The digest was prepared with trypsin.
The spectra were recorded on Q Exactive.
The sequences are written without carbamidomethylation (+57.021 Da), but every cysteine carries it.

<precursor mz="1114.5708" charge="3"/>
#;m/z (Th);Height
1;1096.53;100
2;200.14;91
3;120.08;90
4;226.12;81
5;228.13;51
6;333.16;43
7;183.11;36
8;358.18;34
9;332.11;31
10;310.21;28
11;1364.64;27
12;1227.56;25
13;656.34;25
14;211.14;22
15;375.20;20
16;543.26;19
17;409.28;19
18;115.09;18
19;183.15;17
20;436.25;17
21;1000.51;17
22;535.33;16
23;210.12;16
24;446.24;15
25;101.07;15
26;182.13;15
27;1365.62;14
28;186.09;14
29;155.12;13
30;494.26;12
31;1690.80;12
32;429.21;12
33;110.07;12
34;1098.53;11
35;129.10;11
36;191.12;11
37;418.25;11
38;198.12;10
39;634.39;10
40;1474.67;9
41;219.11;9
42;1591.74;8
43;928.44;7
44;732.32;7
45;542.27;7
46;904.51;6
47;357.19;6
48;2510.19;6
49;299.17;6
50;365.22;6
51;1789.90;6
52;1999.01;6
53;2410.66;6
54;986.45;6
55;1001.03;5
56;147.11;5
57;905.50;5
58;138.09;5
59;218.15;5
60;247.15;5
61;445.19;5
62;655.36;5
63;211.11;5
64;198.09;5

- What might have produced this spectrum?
  QVFANISEDLPQPIVVVQHMPAGFTEEFAK (0.99)

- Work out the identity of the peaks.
  101.07: a1
110.07: imm. H
120.08: imm. F
129.10: y1-H2O
147.11: y1
183.11: y3(2+)
183.15: internal-LP-CO
186.09: internal-AN
191.12: internal-FA-CO
198.12: internal-PQ-CO
200.14: a2
210.12: b2-H2O
211.11: b2-NH3
211.14: internal-LP
218.15: y2
219.11: internal-FA
226.12: internal-PQ
228.13: b2
247.15: internal-VF
299.17: internal-ANI
310.21: internal-PIV
332.11: internal-SED
333.16: internal-FAN
357.19: b3-H2O
358.18: b3-NH3
365.22: y3
375.20: b3
409.28: internal-PIVV
418.25: a4
429.21: b4-NH3
436.25: internal-LPQP
445.19: internal-ISED
446.24: b4
494.26: y4
535.33: internal-PQPIV
542.27: b5-H2O
543.26: b5-NH3
634.39: internal-PQPIVV
655.36: b6-H2O
656.34: b6-NH3
928.44: y8
986.45: b9-H2O
1000.51: y18(2+)
1096.53: y10
1227.56: y11
1364.64: y12
1474.67: y13-H2O
1591.74: y14
1690.80: y15
1789.90: y16

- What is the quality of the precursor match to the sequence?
  Calculated m/z 1114.5673 implies an error of +3.1 ppm.

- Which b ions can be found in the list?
  b2, b3 and b4.